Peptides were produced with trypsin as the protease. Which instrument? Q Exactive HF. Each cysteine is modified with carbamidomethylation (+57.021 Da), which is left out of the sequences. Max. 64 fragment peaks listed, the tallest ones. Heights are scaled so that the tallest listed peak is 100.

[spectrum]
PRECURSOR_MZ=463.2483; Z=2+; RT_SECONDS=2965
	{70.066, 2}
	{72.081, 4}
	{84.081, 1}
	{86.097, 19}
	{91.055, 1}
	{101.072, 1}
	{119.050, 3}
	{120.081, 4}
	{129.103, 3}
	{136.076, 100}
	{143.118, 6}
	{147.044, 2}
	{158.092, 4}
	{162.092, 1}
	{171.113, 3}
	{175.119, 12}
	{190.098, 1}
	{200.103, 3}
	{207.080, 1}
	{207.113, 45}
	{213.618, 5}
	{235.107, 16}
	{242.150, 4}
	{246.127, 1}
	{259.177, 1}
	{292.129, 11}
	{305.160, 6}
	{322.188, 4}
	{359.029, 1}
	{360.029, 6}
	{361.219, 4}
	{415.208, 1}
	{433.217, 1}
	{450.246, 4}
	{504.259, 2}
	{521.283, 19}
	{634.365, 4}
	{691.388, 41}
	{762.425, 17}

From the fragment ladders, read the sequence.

At charge 2+, a precursor m/z of 463.2483 gives a neutral mass of 924.482 Da.

y fragments, read from the C-terminus, starting with one water and one proton (19.018):
y1 175.119: +156.101 = R
y2 322.188: +147.069 = F
y3 450.246: +128.058 = Q
y4 521.283: +71.037 = A
y5 634.365: +113.082 = L/I
y6 691.388: +57.023 = G
y7 762.425: +71.037 = A
Last y ion to whole peptide (MH+): 163.06 = Y

Take a proton (1.007) as the start and read the b series from the N-terminus:
b2 235.107: +234.100 = a gap that may be A + Y, or F + S, or H + P (this step gives no order)
b3 292.129: +57.022 = G

This spectrum was matched to YAGLAQFR, which has a computed mass of 924.482 Da. The masses do not tell L from I, so that choice is not read from the ladders.

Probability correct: 99%
Peaks accounted for: 136.076 [immonium Y]; 207.113 [a2]; 691.388 [y6]; 86.097 [immonium L/I]; 521.283 [y4]; 762.425 [y7]; 235.107 [b2]; 175.119 [y1]; 292.129 [b3]; 143.118 [internal GL-CO]; 305.160 [y2-NH3]; 158.092 [y1-NH3]; 120.081 [immonium F]; 322.188 [y2]; 450.246 [y3]; 634.365 [y5]; 242.150 [internal AGL]; 200.103 [internal AQ]; 171.113 [internal GL]; 504.259 [y4-NH3]; 433.217 [y3-NH3]; 101.072 [immonium Q]